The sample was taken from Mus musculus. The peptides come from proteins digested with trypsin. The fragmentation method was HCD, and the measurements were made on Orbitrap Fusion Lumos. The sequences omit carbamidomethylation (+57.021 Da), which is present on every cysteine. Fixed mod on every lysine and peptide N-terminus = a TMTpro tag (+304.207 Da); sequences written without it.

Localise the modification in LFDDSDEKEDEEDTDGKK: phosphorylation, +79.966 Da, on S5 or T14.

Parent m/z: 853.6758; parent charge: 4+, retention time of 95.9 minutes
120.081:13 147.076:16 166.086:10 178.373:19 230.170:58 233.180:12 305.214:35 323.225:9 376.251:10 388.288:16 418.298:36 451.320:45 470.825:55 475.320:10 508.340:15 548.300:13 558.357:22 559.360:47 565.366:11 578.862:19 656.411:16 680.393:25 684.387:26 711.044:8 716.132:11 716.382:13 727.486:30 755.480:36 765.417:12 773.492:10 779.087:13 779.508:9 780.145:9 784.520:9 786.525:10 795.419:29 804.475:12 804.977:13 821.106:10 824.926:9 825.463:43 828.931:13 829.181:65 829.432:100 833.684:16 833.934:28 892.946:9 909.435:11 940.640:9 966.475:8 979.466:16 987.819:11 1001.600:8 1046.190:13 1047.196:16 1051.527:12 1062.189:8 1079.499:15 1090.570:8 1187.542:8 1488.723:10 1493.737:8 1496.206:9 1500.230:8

Evidence: y_5^2+ at 578.862, y_8^2+ at 765.417 and y_12^3+ at 779.087. Fits S5. Does not fit T14. S5 is the modified position, so the peptide reads LFDDS[+79.9663]DEKEDEEDTDGKK.

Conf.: 98%
Labelled peaks: 451.32 y_1 +K | 940.64 y_3 +GK | 470.83 y_3^2+ | 578.86 y_5^2+ +TD | 765.42 y_8^2+ +EED | 779.09 y_12^3+ | 418.30 b_1 +L | 565.37 b_2 +F | 680.39 b_3 +D | 795.42 b_4 +D | 979.47 b_6-H3PO4 | 892.95 b_10-H3PO4^2+ | 1079.50 b_13-H3PO4^2+ | 1187.54 b_15-H3PO4^2+ | 829.18 parent-H3PO4^4+ | 120.08 F immonium | 305.21 whole tag | 829.43 parent-H3PO4^4+ isotope